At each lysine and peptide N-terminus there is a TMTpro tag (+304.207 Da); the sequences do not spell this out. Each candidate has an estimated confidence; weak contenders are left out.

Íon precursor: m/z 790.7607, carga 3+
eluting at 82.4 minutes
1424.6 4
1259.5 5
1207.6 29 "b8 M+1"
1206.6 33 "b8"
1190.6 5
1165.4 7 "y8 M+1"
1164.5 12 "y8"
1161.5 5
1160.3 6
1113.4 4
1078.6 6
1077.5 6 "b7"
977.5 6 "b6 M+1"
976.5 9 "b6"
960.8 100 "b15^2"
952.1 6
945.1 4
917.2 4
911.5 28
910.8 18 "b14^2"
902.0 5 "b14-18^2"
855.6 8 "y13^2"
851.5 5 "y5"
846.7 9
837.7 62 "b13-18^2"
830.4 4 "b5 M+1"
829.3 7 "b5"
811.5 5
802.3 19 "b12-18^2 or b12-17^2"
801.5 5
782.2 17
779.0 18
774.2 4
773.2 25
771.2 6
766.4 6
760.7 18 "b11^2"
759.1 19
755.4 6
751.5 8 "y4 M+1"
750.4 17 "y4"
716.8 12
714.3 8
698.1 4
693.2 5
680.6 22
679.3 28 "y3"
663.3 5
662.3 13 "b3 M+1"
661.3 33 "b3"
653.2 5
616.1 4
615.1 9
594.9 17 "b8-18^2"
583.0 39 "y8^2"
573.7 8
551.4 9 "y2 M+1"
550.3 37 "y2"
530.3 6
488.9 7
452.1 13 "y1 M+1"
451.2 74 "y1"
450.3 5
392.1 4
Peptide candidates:
  QEVPAFTEPDTTAEVK (secure)
Formula: C93[13C]14H170N20[15N]4O35 | Error: -0.4 ppm | Bonds covered: 10 of 15 | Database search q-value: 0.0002 | Taxon: Homo sapiens | Observed mass: 2369.260 Da | Stretches of unproven order: Q1-V3, P4-A5, P9-T11

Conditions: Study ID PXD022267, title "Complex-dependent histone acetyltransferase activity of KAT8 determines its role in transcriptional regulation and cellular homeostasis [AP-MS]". The sample is from Homo sapiens. Proteolysis was carried out with trypsin. Fragment spectra were generated by CID and measured on Orbitrap Fusion Lumos. MS2 resolution: low (0.5 m/z tolerance).